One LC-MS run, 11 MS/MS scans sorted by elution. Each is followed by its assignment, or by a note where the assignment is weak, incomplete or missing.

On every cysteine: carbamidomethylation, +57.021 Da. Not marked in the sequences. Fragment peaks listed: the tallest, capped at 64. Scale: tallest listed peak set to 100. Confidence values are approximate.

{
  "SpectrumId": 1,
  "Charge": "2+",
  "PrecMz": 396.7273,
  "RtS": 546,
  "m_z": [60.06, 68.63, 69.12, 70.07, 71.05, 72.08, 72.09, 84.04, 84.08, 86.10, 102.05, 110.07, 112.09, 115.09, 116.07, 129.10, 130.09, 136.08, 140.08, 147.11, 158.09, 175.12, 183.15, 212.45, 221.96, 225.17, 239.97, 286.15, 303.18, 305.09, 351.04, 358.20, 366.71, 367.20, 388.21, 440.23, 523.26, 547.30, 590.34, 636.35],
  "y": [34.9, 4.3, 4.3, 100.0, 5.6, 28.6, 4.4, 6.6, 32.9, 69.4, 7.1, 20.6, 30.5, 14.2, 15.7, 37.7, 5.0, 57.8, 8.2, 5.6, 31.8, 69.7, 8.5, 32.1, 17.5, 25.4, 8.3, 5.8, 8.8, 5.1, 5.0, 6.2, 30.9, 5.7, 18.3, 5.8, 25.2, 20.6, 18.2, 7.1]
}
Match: RIGYGAR [90%]
Fragment ions: y1 = 175.12 | immonium L/I = 86.10 | immonium Y = 136.08 | y1-17 = 158.09 | immonium R-17 = 112.09 | y5 = 523.26 | b5 = 547.30 | precursor-17^2 = 388.21 | y3 = 303.18 | y6 = 636.35 | y3-17 = 286.15

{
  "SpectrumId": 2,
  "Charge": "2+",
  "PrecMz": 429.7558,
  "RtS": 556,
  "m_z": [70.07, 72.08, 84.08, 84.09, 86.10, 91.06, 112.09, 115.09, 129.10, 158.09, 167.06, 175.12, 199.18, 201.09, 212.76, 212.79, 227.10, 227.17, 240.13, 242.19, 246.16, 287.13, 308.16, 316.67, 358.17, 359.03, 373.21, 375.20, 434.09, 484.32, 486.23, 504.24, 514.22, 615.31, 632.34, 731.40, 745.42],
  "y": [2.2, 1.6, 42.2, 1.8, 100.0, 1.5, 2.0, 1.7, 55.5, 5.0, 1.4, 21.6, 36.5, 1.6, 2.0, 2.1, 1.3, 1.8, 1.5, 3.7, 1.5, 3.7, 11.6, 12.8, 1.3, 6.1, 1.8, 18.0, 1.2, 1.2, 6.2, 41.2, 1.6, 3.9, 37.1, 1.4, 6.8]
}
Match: LLKEAER [85%]
Fragment ions: immonium L/I = 86.10 | immonium K-17 = 84.08 | y4 = 504.24 | y5 = 632.34 | a2 = 199.18 | y1 = 175.12 | y3 = 375.20 | y5^2 = 316.67 | y5-17^2 = 308.16 | y6 = 745.42 | y4-18 = 486.23 | y1-17 = 158.09 | y5-17 = 615.31 | internal LK = 242.19 | y2-17 = 287.13 | immonium R-17 = 112.09 | b2 = 227.17 | y6^2 = 373.21 | internal EA = 201.09 | y3-17 = 358.17

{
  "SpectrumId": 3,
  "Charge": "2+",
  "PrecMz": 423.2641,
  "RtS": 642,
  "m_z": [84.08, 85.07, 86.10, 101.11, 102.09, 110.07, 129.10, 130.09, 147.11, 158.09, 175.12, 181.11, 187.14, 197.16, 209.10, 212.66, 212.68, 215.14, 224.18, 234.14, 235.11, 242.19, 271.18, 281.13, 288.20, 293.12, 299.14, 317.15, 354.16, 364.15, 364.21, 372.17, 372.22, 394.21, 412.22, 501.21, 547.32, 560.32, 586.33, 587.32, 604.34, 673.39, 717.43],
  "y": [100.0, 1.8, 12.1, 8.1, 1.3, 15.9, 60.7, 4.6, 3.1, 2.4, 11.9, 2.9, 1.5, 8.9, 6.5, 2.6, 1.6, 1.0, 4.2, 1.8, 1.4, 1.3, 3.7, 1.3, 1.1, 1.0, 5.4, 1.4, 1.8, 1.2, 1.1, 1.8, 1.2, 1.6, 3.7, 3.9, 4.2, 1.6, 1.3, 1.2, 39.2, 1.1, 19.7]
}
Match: KIGGTTLR [95%]
Fragment ions: immonium K-17 = 84.08 | y6 = 604.34 | y7 = 717.43 | immonium L/I = 86.10 | y1 = 175.12 | a1 = 101.11 | y5 = 547.32 | b2-18 = 224.18 | y2-17 = 271.18 | y1-17 = 158.09 | internal GGTT = 317.15 | b2 = 242.19 | y6-18 = 586.33 | y6-17 = 587.32 | y3-17 = 372.22 | y2 = 288.20

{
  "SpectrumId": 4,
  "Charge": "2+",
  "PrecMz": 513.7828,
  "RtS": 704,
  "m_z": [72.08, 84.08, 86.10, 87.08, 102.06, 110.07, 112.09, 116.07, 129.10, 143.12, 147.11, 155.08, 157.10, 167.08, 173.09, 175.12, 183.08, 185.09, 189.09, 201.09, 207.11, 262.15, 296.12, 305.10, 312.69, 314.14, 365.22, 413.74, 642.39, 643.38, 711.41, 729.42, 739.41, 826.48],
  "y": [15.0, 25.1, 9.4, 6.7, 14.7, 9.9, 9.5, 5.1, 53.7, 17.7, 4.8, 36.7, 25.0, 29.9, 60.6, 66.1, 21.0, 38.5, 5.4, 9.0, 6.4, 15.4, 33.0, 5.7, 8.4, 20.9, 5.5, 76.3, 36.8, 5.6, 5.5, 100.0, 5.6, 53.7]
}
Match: EAPSEPLKR [70%]
Fragment ions: y6 = 729.42 | y7^2 = 413.74 | y1 = 175.12 | a2 = 173.09 | y7 = 826.48 | internal PS = 185.09 | y5 = 642.39 | internal PSE-18 = 296.12 | internal PS-18 = 167.08 | immonium K-17 = 84.08 | internal PS-28 = 157.10 | b2-18 = 183.08 | internal PSE = 314.14 | a1 = 102.06 | immonium R-17 = 112.09 | immonium L/I = 86.10 | b2 = 201.09 | y5-18^2 = 312.69 | y6^2 = 365.22

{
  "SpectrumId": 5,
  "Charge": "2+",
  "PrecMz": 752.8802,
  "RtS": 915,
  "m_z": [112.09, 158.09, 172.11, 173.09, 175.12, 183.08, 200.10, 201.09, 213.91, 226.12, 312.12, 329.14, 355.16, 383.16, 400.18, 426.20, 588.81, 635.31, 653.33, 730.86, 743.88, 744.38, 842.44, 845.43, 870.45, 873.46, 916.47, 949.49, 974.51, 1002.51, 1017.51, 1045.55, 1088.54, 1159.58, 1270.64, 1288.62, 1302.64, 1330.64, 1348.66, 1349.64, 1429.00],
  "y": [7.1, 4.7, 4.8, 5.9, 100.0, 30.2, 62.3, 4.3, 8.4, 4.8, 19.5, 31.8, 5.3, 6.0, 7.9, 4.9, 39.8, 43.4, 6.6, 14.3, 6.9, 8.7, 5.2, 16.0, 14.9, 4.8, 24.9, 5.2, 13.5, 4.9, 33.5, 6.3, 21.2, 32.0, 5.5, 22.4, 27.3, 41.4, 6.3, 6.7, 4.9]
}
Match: AQEAATAARPYAER [90%]
Fragment ions: y1 = 175.12 | b2 = 200.10 | y5 = 635.31 | b13 = 1330.64 | y11^2 = 588.81 | y9-17 = 1017.51 | y11-17 = 1159.58 | b3 = 329.14 | b2-17 = 183.08 | a13 = 1302.64 | y8-17 = 916.47 | y12-17 = 1288.62 | y10-17 = 1088.54 | b3-17 = 312.12 | y7-17 = 845.43 | b9 = 870.45 | precursor-18^2 isotope = 744.38 | b4 = 400.18 | immonium R-17 = 112.09 | precursor-18^2 = 743.88 | y12^2 = 653.33 | b4-17 = 383.16 | internal AT = 173.09 | b10-18 = 949.49 | a2 = 172.11 | y1-17 = 158.09 | internal EA = 201.09

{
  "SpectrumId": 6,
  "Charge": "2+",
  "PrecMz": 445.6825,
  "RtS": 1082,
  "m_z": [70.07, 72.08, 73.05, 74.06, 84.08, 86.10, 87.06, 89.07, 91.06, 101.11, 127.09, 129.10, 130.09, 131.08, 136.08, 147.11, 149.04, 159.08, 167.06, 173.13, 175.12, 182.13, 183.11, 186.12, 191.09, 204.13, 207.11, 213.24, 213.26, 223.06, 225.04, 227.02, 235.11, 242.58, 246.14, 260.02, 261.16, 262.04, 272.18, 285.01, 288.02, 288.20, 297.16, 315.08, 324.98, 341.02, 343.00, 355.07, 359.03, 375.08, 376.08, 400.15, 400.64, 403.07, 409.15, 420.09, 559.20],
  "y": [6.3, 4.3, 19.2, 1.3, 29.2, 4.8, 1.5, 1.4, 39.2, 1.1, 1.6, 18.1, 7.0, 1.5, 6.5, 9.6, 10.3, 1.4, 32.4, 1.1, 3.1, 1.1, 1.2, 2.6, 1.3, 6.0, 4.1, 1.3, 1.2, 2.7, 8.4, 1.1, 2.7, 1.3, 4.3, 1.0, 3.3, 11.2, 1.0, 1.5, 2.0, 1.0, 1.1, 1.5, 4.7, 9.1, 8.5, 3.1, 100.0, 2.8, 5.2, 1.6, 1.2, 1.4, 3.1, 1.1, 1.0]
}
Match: no confident match

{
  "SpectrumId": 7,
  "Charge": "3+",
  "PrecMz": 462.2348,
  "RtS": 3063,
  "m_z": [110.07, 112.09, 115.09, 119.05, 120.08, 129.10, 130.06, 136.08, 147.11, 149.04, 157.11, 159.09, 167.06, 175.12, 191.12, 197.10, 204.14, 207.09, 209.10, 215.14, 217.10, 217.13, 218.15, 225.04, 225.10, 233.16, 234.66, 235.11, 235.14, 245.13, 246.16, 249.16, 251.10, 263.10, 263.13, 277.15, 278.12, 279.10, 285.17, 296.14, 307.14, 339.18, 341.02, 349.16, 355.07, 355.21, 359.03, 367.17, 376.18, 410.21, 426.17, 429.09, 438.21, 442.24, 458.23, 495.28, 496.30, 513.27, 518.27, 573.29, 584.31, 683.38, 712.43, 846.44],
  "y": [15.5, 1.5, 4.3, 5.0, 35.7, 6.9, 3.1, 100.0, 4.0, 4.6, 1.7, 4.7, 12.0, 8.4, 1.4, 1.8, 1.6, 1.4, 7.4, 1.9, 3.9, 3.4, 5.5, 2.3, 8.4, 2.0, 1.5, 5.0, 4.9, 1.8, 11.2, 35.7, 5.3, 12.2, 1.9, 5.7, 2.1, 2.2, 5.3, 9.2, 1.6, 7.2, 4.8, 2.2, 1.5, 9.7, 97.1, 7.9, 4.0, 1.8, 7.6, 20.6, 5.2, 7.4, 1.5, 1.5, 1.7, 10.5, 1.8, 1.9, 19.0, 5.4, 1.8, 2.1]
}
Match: not identified

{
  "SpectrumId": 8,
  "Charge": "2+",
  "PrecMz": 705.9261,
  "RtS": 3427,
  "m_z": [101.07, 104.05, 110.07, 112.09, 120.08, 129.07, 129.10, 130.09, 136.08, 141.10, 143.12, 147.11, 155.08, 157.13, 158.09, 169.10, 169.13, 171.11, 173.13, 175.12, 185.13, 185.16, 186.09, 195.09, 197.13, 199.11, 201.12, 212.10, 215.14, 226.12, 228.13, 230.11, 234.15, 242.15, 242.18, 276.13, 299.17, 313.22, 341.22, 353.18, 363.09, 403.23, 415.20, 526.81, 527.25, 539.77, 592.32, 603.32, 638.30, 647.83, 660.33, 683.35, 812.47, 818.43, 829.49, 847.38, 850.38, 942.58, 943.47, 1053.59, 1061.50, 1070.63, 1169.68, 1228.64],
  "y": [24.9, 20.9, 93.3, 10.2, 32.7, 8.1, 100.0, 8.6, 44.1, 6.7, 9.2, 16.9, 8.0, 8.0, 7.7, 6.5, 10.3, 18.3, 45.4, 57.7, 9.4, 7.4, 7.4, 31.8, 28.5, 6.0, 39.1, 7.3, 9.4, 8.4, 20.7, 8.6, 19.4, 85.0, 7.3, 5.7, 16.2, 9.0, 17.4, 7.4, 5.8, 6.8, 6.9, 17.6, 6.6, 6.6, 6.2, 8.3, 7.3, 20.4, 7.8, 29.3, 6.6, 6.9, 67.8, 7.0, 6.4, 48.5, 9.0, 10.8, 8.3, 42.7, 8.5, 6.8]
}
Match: unknown

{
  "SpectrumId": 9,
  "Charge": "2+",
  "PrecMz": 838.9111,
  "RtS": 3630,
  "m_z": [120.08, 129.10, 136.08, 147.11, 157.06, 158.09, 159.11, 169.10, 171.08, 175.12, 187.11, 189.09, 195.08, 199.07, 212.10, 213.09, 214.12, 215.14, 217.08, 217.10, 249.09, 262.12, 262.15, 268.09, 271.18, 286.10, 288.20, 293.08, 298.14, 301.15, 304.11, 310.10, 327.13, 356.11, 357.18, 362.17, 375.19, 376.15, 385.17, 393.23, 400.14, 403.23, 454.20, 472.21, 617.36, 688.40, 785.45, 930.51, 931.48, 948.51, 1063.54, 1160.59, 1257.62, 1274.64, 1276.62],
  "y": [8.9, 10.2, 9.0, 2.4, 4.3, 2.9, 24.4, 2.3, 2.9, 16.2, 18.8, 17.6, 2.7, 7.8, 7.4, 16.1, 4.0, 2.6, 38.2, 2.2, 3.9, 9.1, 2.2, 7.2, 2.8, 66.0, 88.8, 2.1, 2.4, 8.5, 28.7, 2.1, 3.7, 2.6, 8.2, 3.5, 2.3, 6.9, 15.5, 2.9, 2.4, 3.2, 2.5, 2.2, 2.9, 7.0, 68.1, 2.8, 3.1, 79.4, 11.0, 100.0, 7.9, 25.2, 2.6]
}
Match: unidentified

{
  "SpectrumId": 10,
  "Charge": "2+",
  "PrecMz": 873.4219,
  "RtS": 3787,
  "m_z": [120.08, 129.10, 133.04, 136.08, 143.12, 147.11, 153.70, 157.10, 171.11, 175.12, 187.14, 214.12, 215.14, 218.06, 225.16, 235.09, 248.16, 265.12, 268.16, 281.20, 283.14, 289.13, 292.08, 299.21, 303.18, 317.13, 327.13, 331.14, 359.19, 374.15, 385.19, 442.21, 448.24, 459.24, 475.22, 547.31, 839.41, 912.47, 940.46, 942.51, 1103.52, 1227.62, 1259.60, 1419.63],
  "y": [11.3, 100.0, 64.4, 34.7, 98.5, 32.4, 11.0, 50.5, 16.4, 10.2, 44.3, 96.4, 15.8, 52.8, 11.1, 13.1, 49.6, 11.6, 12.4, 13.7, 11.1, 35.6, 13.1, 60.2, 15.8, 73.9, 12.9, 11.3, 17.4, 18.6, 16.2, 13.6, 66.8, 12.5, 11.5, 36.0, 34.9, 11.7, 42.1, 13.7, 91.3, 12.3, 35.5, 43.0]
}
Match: GVGICGVYTYEVAETK [99%]
Fragment ions: a2 = 129.10 | internal GI-28 = 143.12 | b3 = 214.12 | y9 = 1103.52 | internal CGV = 317.13 | y4 = 448.24 | immonium C(cam) = 133.04 | internal CG = 218.06 | b2 = 157.10 | y2 = 248.16 | y12 = 1419.63 | y8 = 940.46 | y5 = 547.31 | y11 = 1259.60 | y7 = 839.41 | immonium Y = 136.08 | y1 = 147.11 | y3-18 = 359.19 | internal GI = 171.11 | internal YT = 265.12 | internal GIC = 331.14

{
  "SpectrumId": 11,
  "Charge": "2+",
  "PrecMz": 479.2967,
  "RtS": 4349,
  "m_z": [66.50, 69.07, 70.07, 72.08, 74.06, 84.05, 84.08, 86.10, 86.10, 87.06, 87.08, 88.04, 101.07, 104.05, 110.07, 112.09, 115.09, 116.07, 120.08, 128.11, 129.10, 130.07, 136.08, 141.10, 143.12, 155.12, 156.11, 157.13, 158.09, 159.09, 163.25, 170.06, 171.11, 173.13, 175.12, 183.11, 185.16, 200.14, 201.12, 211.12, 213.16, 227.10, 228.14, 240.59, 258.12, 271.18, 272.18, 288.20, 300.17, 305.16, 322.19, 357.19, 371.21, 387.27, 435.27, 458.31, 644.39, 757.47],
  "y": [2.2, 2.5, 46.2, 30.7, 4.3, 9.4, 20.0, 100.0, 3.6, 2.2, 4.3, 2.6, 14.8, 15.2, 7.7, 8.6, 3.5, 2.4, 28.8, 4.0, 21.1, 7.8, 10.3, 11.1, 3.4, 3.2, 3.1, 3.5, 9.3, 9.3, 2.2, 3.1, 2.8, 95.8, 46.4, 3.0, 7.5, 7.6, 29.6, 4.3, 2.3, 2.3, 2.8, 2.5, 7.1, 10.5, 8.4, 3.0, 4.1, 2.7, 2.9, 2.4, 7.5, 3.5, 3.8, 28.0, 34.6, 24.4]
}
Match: TVLWAVLR [95%]
Fragment ions: immonium L/I = 86.10 | a2 = 173.13 | y1 = 175.12 | y5 = 644.39 | immonium V = 72.08 | b2 = 201.12 | y4 = 458.31 | y6 = 757.47 | y2-17 = 271.18 | y1-17 = 158.09 | immonium W = 159.09 | immonium R-17 = 112.09 | internal LW-28 = 272.18 | internal VL-28 = 185.16 | internal LWA = 371.21 | internal WA = 258.12 | a1 = 74.06 | internal LW = 300.17 | y3 = 387.27 | internal AV-28 = 143.12 | b2-18 = 183.11 | y2 = 288.20 | internal AV = 171.11 | internal WAV = 357.19 | internal VL = 213.16

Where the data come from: Taxon: Hyphomicrobium sp. MC8b. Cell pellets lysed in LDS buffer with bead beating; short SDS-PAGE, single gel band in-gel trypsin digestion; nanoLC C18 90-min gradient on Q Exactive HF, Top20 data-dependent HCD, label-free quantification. Recorded for this sample: strain: MC8b; material: cells; medium: mineral minimal medium; time: exponential phase; genome: PRJEB40967. Proteolysis was carried out with trypsin. Source instrument: Q Exactive HF.